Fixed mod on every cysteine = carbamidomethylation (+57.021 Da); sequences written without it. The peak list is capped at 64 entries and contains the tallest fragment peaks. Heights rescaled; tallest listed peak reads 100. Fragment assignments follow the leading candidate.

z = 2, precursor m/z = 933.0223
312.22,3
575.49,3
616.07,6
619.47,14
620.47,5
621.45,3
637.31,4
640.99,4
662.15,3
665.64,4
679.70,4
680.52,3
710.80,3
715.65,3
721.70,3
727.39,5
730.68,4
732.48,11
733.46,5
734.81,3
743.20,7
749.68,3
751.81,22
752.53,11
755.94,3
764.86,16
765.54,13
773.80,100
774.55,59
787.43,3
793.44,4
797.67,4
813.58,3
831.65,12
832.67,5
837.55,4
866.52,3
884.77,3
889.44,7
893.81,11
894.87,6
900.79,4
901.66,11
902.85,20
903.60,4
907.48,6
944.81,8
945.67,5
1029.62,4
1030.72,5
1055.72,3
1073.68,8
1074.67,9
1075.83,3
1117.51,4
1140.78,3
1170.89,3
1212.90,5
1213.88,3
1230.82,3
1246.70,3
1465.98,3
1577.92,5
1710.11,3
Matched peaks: y5 = 619.47 | y6 = 732.48 | y7 = 831.65 | y8 = 944.81 | y9 = 1073.68 | y11^2+ = 679.70 | y13^2+ = 773.80 | b11 = 1246.70 | y7-H2O = 813.58 | y9-H2O = 1055.72 | b8-H2O = 903.60 | y5 isotope = 620.47 | y6 isotope = 733.46 | y7 isotope = 832.67 | y8 isotope = 945.67
Putative IDs: {"GFDSTKRELVIFVTPR": "99%"}
PTMs: none; Monoisotopic mass: 1864.0207 Da; Error: +5.0 ppm; Intensity explained: 37%; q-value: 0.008; Source protein: Protein transporter, outer bacterial membrane secretin (Secretin) family (MXAN_3106, Q1D7R4); Location: 434-449; Precursor neutral mass: 1864.030 Da

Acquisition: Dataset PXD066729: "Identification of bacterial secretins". Recorded for this sample: organism: Myxococcus xanthus; strain: DK1622; material: cell envelope. The peptides come from proteins digested with trypsin. Instrument and fragmentation method: LTQ Orbitrap Elite, CID. Fragments were measured at unit resolution, so match them within 0.5 m/z.